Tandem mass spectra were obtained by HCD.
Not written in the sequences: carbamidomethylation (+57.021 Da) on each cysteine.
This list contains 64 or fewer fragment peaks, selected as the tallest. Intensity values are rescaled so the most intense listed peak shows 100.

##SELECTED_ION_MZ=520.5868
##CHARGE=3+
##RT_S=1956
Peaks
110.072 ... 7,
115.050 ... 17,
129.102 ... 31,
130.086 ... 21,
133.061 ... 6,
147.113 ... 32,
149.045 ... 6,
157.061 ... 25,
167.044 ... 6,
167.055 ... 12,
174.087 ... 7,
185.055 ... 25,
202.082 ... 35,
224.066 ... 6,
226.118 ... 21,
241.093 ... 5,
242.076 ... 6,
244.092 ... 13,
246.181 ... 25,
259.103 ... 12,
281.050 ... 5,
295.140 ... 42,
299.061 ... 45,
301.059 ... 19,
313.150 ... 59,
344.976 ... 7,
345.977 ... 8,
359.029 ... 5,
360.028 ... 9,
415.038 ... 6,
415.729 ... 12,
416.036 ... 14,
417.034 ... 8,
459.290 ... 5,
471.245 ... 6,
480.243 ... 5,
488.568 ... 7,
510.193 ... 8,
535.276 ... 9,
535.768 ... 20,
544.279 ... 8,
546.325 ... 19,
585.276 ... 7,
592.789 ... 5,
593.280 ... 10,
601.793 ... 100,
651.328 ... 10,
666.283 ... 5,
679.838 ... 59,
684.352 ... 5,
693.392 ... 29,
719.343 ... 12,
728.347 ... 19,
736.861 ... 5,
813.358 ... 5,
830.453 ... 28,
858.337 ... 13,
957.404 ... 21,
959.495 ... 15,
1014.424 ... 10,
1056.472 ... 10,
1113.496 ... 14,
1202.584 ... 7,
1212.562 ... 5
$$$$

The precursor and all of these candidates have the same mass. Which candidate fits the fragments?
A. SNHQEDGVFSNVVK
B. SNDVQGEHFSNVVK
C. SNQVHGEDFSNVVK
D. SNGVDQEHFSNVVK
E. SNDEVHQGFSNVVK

D (SNGVDQEHFSNVVK).

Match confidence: high, 99%
Matched peaks:
m/z 147.113: y1+
m/z 246.181: y2+
m/z 459.290: y4+
m/z 546.325: y5+
m/z 693.392: y6+
m/z 830.453: y7+
m/z 415.729: y7++
m/z 959.495: y8+
m/z 544.279: y9++
m/z 1202.584: y10+
m/z 601.793: y10++
m/z 651.328: y11++
m/z 679.838: y12++
m/z 736.861: y13++
m/z 202.082: b2+
m/z 259.103: b3+
m/z 1014.424: b9+
m/z 129.102: y1-H2O+
m/z 130.086: y1-NH3+
m/z 471.245: y8-H2O++
m/z 535.276: y9-H2O++
m/z 535.768: y9-NH3++
m/z 592.789: y10-H2O++
m/z 593.280: y10-NH3++
m/z 728.347: y13-NH3++
m/z 185.055: b2-NH3+
m/z 241.093: b3-H2O+
m/z 242.076: b3-NH3+
m/z 174.087: a2+
m/z 244.092: internal DQ
m/z 510.193: internal DQEH
m/z 110.072: immonium H